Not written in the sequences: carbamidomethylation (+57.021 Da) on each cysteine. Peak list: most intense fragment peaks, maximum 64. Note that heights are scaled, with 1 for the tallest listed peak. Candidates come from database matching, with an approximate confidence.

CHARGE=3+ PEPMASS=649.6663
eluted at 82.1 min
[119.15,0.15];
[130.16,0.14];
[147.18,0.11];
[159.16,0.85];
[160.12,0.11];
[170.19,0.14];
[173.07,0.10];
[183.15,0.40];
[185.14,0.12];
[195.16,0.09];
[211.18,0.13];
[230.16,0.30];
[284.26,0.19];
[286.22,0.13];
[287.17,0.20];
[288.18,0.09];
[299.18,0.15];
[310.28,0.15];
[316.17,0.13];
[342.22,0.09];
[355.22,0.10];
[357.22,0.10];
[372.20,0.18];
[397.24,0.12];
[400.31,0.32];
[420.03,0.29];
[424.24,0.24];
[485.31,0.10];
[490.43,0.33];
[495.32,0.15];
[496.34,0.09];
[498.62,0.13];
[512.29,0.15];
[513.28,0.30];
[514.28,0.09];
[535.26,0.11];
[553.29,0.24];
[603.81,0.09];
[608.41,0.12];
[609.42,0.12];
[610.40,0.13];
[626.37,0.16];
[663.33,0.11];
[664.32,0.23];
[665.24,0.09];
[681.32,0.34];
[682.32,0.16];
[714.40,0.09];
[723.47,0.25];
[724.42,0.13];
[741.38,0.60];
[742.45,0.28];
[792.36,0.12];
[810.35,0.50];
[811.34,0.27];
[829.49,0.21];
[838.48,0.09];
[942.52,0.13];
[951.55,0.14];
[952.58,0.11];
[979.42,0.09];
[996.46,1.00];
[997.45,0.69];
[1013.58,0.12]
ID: TQGLLLDPIWEQENYK
P(correct): 0.99
PTMs: none
Molecular formula: C89H135N21O28
Monoisotopic mass: 1945.9785 Da
Precursor mass error: -0.8 ppm
Bonds covered: 14 of 15
Residues whose order the peaks leave open: T1-Q2
Annotation: 147.18 = y1 | 159.16 = imm W | 230.16 = b2 | 287.17 = b3 | 310.28 = y2 | 372.20 = a4 | 400.31 = b4 | 420.03 = b8²⁺ | 424.24 = y3 | 485.31 = a5 | 495.32 = b5-H2O | 513.28 = b5 | 514.28 = b5 isotope | 535.26 = y4-H2O | 553.29 = y4 | 603.81 = y9²⁺ | 608.41 = b6-H2O | 609.42 = b6-NH3 | 626.37 = b6 | 663.33 = y5-H2O | 664.32 = y5-NH3 | 665.24 = y5-NH3 isotope | 681.32 = y5 | 682.32 = y5 isotope | 723.47 = b7-H2O | 741.38 = b7 | 742.45 = b7 isotope | 792.36 = y6-H2O | 810.35 = y6 | 811.34 = y6 isotope | 838.48 = b8 | 951.55 = b9 | 979.42 = y7-NH3 | 996.46 = y7 | 997.45 = y7 isotope

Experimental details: The sample originates from Salmonella phage SPN3US. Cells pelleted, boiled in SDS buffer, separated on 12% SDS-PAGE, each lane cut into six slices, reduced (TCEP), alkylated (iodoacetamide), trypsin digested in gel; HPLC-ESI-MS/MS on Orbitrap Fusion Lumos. The sample: material: cells; medium: M9CA medium with glucose. Digestion enzyme: trypsin. Instrument for these spectra: Orbitrap Fusion Lumos. MS2 resolution: low (0.5 m/z tolerance).